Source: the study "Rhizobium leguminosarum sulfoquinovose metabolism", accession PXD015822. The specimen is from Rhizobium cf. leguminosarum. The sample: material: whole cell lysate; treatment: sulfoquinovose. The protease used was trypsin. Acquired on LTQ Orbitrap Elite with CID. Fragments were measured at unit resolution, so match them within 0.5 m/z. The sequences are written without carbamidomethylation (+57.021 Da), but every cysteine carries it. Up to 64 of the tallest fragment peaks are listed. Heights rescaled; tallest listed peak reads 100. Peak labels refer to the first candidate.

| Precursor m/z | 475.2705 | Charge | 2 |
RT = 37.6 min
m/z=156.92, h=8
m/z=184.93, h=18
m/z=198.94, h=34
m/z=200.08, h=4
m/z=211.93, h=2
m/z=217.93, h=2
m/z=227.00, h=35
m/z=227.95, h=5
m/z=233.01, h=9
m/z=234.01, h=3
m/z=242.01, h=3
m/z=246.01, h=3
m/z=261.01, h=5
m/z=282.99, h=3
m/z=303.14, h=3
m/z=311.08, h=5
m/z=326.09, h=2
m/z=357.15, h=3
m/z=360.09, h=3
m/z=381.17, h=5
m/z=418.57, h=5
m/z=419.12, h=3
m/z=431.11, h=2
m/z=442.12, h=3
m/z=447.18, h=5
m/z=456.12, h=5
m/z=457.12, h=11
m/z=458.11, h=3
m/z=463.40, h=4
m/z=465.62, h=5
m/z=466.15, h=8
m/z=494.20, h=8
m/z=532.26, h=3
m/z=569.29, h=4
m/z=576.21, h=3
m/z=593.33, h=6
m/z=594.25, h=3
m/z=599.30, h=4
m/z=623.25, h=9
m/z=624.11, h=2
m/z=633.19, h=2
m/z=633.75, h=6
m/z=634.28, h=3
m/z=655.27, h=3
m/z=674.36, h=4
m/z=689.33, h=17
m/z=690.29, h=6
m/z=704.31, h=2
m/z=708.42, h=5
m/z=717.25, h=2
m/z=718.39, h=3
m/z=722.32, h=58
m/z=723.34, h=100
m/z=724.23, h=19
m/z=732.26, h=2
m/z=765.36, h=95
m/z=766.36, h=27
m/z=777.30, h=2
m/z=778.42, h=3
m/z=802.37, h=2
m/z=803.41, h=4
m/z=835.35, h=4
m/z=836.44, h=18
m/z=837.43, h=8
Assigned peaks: 381.17 -> y3, 494.20 -> y4, 593.33 -> y5, 708.42 -> y6, 765.36 -> y7, 836.44 -> y8, 184.93 -> b2, 357.15 -> b4, 456.12 -> b5, 569.29 -> b6, 732.26 -> b7, 803.41 -> b8, 704.31 -> a7, 466.15 -> parent-H2O 2+, 594.25 -> y5 isotope, 766.36 -> y7 isotope, 837.43 -> y8 isotope
Top candidate: LAGDVLYAK
Confidence: almost certain
Modified residues: none
Elemental formula: C44H72N10O13
Calculated mass: 948.5280 Da
Precursor error: -1.7 ppm
Share of listed intensity explained: 34%
Cleavages seen: 8 of 8
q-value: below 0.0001
Residues whose order the peaks leave open: none